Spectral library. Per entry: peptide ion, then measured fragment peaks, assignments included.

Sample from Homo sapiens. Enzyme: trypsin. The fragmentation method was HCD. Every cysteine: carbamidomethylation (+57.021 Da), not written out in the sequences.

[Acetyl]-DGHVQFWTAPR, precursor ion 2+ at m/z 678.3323
[110.072,306] = immonium H
[120.081,65] = immonium F
[129.103,87]
[130.087,58]
[136.076,308]
[147.113,119]
[167.094,83] = internal GH-CO
[169.135,139]
[175.119,104] = y1
[195.089,163] = internal GH
[217.138,101]
[229.101,111]
[233.094,54]
[235.146,65]
[244.167,72]
[245.078,74]
[251.103,57]
[255.147,92] = y2-NH3
[260.199,136]
[272.173,179] = y2
[294.156,74] = internal GHV
[300.192,60]
[301.188,459]
[306.121,86]
[313.026,58]
[321.688,166]
[324.132,354] = a3
[332.163,242]
[334.116,70] = b3-H2O
[343.210,109] = y3
[350.178,124]
[350.984,668]
[352.127,922] = b3
[395.268,60]
[414.273,96]
[423.199,78] = a4
[428.253,94]
[435.261,68]
[444.258,194] = y4
[445.252,65]
[451.195,335] = b4
[463.257,77]
[472.280,113]
[571.303,99] = y9^2
[579.256,218] = b5
[599.815,172] = y10^2
[625.291,55]
[630.343,289] = y5
[642.369,367]
[669.326,192] = precursor-H2O^2
[669.826,205] = precursor-H2O^2 13C
[726.331,101] = b6
[746.405,52]
[747.397,60]
[777.407,409] = y6
[779.372,1000]
[883.381,56]
[888.448,123] = y7-NH3
[892.460,207]
[905.467,834] = y7
[1004.537,562] = y8
[1095.445,55]
[1109.549,111]
[1129.485,59]
Est. probability: 0.99

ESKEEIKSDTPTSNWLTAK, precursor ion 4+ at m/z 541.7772
[129.103,994] = y1-H2O
[130.066,233]
[130.087,191] = y1-NH3
[147.114,376] = y1
[159.092,1000] = immonium W
[171.114,144] = internal TP-CO
[199.109,138] = internal TP
[218.151,369] = y2
[301.174,193] = y5-NH3^2
[319.199,965] = y3
[413.209,138]
[414.200,264]
[414.273,126] = y4-H2O
[427.885,353]
[432.212,351] = internal KSDT
[432.284,940] = y4
[433.885,175]
[438.197,154]
[443.223,114]
[456.211,253] = b4-H2O
[456.895,224]
[457.229,355]
[460.558,132]
[466.228,125]
[500.763,164] = y9-NH3^2
[509.276,162] = y9^2
[514.751,378] = b9-H2O^2
[517.763,154]
[518.010,152]
[524.014,145]
[524.261,334]
[528.268,207]
[528.515,618]
[528.766,667]
[532.773,212]
[533.020,643]
[533.271,719]
[547.271,137]
[551.275,237]
[556.270,528]
[557.264,281]
[565.275,737] = b10-H2O^2
[567.249,148]
[574.279,542] = b10^2
[585.254,359] = b5-H2O
[603.268,127] = b5
[618.364,727] = y5
[655.320,151]
[664.325,219] = b12-H2O^2
[670.344,167]
[698.337,541] = b6-H2O
[715.380,165] = y6-NH3
[716.350,298] = b6
[732.408,515] = y6
[755.856,187]
[756.356,248]
[764.863,135] = b14-H2O^2
[765.360,257] = b14-NH3^2
[773.870,149] = b14^2
[774.371,175] = b14^2 13C
[802.423,186]
[803.416,116]
[819.439,779] = y7
[920.488,164] = y8
Est. probability: 0.99